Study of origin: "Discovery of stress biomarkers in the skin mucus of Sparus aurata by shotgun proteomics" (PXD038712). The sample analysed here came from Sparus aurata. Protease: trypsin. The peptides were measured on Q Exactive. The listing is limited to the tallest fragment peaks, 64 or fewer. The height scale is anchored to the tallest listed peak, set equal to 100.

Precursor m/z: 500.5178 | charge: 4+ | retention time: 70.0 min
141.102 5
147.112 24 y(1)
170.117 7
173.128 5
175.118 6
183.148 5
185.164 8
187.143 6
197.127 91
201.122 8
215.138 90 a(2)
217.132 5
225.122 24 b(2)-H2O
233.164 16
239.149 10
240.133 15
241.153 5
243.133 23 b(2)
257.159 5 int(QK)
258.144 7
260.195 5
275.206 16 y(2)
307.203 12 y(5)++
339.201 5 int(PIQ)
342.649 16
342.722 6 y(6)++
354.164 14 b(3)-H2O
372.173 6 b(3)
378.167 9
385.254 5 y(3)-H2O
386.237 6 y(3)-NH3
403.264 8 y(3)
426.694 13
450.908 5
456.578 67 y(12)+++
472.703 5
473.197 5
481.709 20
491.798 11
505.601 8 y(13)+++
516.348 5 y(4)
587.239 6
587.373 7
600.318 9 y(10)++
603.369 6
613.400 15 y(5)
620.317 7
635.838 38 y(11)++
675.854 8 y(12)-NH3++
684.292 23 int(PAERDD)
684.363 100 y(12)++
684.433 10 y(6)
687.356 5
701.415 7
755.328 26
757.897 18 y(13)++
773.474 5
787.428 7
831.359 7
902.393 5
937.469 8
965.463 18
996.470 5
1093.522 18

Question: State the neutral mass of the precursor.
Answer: 1998.042 Da, calculated as (m/z − 1.00728) × 4.

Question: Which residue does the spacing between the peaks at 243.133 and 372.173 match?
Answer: A gap of 129.040 fits glutamate (E), residue mass 129.043.

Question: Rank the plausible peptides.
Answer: EIEIFPAERDDAPIQKK 99%

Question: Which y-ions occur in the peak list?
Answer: y1, y2, y3, y4, y5, y6, y10, y11, y12 and y13.

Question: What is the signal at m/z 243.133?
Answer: The signal at m/z 243.133 corresponds to b(2), namely the first 2 residues (EI), charge 1+.